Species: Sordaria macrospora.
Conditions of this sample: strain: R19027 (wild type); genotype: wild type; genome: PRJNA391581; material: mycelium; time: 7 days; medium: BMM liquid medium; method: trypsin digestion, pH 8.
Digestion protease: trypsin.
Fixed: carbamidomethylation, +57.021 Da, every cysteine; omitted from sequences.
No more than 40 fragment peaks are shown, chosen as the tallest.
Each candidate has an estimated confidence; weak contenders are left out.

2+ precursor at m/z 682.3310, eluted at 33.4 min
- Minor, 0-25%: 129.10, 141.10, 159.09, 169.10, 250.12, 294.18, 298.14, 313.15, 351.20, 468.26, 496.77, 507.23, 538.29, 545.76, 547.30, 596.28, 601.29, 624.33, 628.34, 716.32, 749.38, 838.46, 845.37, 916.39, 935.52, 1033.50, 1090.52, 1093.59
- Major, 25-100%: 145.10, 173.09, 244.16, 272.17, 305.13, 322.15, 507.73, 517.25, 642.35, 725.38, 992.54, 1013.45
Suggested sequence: TATGPLT[+79.9663]PEATPK (confidence 0.90); else TATGPLTPEAT[+79.9663]PK (confidence 0.05)
The fragments leave the site open.
PTMs: phosphorylation on T7; Molecular formula: C56H95N14O23P; Calculated monoisotopic mass: 1362.6432 Da; Error: +3.1 ppm; Cleavages seen: 5 of 12; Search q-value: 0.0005; From protein: glucosamine-6-phosphate deaminase (SMACR_03835, A0A8S8ZHP8); Position in protein: 283-295; Taxon: Sordaria macrospora
Fragment matches (first sequence):
642.35,y6
173.09,b2
517.25,y9++
244.16,y2
145.10,a2
725.38,y7-H3PO4
992.54,y10-H3PO4
624.33,b7-H3PO4
935.52,y9-H3PO4
468.26,y9-H3PO4++
496.77,y10-H3PO4++
1033.50,y9
547.30,y11-H3PO4++
1093.59,y11-H3PO4
298.14,int. PEA
1090.52,y10
545.76,y10++
596.28,y11++
129.10,y1-H2O
838.46,y8-H3PO4
313.15,b4-H2O